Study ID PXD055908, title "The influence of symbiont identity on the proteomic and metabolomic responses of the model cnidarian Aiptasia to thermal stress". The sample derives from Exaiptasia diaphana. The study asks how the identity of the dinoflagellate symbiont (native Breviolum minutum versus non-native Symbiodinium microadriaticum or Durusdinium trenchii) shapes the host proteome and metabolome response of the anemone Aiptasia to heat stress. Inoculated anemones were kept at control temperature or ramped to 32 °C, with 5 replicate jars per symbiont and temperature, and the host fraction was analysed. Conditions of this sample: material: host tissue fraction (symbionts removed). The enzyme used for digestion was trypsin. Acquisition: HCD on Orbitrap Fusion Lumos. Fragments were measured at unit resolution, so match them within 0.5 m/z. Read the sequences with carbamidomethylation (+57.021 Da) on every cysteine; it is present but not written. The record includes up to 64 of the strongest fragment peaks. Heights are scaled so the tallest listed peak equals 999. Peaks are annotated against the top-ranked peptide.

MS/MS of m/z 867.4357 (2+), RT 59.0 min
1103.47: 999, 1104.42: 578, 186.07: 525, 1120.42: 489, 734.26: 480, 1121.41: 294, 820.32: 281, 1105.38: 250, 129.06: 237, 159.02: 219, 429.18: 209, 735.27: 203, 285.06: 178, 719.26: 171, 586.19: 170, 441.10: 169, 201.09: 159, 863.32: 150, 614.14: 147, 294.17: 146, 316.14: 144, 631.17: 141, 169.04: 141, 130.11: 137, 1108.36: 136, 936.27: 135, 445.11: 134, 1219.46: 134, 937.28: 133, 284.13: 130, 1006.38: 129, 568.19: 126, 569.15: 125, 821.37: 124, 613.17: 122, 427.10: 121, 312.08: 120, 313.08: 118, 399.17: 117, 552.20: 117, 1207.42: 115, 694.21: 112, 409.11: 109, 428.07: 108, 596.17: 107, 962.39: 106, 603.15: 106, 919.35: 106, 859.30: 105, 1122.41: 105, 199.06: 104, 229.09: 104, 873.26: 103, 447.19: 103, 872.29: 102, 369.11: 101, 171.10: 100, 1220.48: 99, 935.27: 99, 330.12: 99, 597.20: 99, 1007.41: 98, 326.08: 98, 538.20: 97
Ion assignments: 294.17 -> y2 | 409.11 -> y3 | 538.20 -> y4 | 734.26 -> y6 | 863.32 -> y7 | 962.39 -> y8 | 1120.42 -> y10 | 1219.46 -> y11 | 186.07 -> b2 | 285.06 -> b3 | 614.14 -> b6 | 129.06 -> y1-H2O | 1103.47 -> y10-NH3 | 169.04 -> b2-NH3 | 369.11 -> b4-NH3 | 596.17 -> b6-H2O | 586.19 -> a6 | 735.27 -> y6 isotope | 1104.42 -> y10-NH3 isotope | 1121.41 -> y10 isotope | 1220.48 -> y11 isotope
Proposed peptide: GQVTEVGTVEPVEDFK (0.99)
Precursor error: +2.8 ppm | Explained intensity: 49% | Cleavages seen: 10 of 15 | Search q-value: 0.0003 | Protein match: ATP-dependent DNA helicase II subunit 2 (A0A913X188) | Protein positions: 480-495 | Organism: Exaiptasia diaphana | Measured neutral mass: 1732.857 Da | Order taken from the database: G1-Q2, T4-E5, G7-T8, P11-V12, F15-K16